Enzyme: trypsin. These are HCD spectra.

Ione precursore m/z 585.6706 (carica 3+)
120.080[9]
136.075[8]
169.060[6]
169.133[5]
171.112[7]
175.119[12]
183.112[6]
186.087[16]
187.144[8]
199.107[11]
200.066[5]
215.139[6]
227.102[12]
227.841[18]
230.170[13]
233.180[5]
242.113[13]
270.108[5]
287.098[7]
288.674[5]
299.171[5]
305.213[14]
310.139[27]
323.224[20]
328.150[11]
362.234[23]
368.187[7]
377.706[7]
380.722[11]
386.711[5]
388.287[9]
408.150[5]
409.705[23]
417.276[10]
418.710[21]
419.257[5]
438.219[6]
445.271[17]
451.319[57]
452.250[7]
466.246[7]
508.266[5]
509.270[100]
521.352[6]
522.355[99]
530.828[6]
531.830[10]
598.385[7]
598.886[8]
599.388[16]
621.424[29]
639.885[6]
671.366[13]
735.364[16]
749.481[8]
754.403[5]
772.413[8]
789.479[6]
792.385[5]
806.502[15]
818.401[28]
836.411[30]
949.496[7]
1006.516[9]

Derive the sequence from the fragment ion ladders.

With a charge of 3+, the precursor at m/z 585.6706 amounts to 1753.990 Da as a neutral molecule.

y ions, from the C-terminus, starting at water plus a proton (19.018):
y1 451.319: +432.301 = K(+304.21)
y2 522.355: +71.036 = A
y3 621.424: +99.069 = V
y4 749.481: +128.057 = Q
y5 806.502: +57.021 = G
What is left from the last y ion to MH+: 948.50 = an open gap

The b series goes from the N-terminus, and its starting value is a proton (1.007):
b1 362.234: +361.227 = G with the terminal +304.21
b2 509.270: +147.036 = M(+15.99)
b4 735.364: +226.094 = possibly E + P (order not shown)
b5 836.411: +101.047 = T
b6 949.496: +113.085 = L/I
b7 1006.516: +57.020 = G

Reading, N- to C-terminus: (+304.21)-GM(+15.99)[226.094 Da]TLGQVAK(+304.21) (unresolved stretches are given as masses). L = Leu or Ile.

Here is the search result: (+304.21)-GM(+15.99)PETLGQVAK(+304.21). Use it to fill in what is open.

PE weighs 226.095, for the gap of 226.094.
The peptide's calculated mass is 1753.989 Da.

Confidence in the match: 99%
Ion assignments: 451.319 y1 +K(+304.21), 522.355 y2 +A, 621.424 y3 +V, 749.481 y4 +Q, 806.502 y5 +G, 362.234 b1 +(+304.21)-G, 509.270 b2 +M(+15.99), 735.364 b4 +PE, 836.411 b5 +T, 949.496 b6 +L, 1006.516 b7 +G, 789.479 y5-NH3, 445.271 b2-CH4SO, 671.366 b4-CH4SO, 772.413 b5-CH4SO, 818.401 b5-H2O, 171.112 LG internal, 186.087 GQ internal, 187.144 TL-CO internal, 199.107 PE-CO internal, 215.139 TL internal, 227.102 PE internal, 299.171 LGQ internal, 310.139 PET-H2O internal, 328.150 PET internal, 305.213 cleaved tag